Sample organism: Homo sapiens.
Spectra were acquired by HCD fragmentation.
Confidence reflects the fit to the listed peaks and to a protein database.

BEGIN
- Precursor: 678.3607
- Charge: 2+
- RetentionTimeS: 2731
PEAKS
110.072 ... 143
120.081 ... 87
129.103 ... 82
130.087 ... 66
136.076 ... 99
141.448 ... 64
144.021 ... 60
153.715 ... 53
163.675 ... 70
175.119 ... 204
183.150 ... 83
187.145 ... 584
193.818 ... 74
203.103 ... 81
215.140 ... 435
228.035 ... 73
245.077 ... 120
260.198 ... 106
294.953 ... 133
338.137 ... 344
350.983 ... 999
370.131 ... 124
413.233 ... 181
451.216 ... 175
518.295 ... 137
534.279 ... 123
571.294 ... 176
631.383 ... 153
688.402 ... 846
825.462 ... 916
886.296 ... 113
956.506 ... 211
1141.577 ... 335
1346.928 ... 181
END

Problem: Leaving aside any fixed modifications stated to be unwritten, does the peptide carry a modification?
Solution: Negative.

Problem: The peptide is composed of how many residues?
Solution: The peptide is 12 residues long.

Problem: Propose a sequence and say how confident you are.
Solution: TLGQMHGLLTER, probability 99%

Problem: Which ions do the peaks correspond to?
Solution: 110.072: imm H, 175.119: y1+, 187.145: a2+, 215.140: b2+, 413.233: y7++, 518.295: y4+, 571.294: y10++, 631.383: y5+, 688.402: y6+, 825.462: y7+, 956.506: y8+, 1141.577: y10+

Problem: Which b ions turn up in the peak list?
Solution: b2.

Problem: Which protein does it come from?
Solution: [Pyruvate dehydrogenase [acetyl-transferring]]-phosphatase 1, mitochondrial (PDP1, Q9P0J1), residues 454 to 465.

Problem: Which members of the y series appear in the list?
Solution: y1, y4, y5, y6, y7, y8 and y10.